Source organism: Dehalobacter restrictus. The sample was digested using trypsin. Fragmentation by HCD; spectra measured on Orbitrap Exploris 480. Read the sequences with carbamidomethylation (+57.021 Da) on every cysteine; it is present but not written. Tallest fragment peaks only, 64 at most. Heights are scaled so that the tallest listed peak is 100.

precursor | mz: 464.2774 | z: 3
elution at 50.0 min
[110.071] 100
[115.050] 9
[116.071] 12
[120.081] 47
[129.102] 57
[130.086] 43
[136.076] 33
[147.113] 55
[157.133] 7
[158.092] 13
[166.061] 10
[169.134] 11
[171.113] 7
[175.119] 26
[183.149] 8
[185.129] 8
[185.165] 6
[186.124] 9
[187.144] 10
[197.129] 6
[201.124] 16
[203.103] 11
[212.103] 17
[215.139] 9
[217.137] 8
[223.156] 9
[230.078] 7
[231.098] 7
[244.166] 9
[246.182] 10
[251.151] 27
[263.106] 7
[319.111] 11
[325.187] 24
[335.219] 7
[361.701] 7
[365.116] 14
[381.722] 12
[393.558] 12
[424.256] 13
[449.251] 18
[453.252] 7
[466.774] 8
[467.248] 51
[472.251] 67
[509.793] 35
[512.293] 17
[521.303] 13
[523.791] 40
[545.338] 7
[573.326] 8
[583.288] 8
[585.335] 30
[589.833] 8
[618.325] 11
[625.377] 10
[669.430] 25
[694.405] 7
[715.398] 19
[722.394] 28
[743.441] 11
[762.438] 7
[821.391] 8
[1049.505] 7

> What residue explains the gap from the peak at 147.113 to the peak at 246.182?
The distance between the peaks is 99.069, which fits the residue mass of valine (V), 99.068.

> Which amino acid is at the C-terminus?
Lysine, written K.

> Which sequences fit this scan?
RLSDIHPNIVVK - high, 99%

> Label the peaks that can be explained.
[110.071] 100 H immonium
[115.050] 9 ?
[116.071] 12 ?
[120.081] 47 ?
[129.102] 57 y1-18
[130.086] 43 y1-17
[136.076] 33 ?
[147.113] 55 y1
[157.133] 7 ?
[158.092] 13 ?
[166.061] 10 ?
[169.134] 11 ?
[171.113] 7 ?
[175.119] 26 ?
[183.149] 8 ?
[185.129] 8 ?
[185.165] 6 ?
[186.124] 9 ?
[187.144] 10 ?
[197.129] 6 ?
[201.124] 16 internal LS
[203.103] 11 ?
[212.103] 17 internal PN
[215.139] 9 ?
[217.137] 8 ?
[223.156] 9 internal IH-28
[230.078] 7 ?
[231.098] 7 ?
[244.166] 9 ?
[246.182] 10 y2
[251.151] 27 internal IH
[263.106] 7 ?
[319.111] 11 ?
[325.187] 24 internal PNI
[335.219] 7 y6^2
[361.701] 7 b6^2
[365.116] 14 ?
[381.722] 12 ?
[393.558] 12 ?
[424.256] 13 internal PNIV
[449.251] 18 ?
[453.252] 7 ?
[466.774] 8 ?
[467.248] 51 b8^2
[472.251] 67 b4
[509.793] 35 ?
[512.293] 17 ?
[521.303] 13 ?
[523.791] 40 b9^2
[545.338] 7 ?
[573.326] 8 b10^2
[583.288] 8 ?
[585.335] 30 b5
[589.833] 8 ?
[618.325] 11 ?
[625.377] 10 ?
[669.430] 25 y6
[694.405] 7 a6
[715.398] 19 ?
[722.394] 28 b6
[743.441] 11 ?
[762.438] 7 ?
[821.391] 8 ?
[1049.505] 7 ?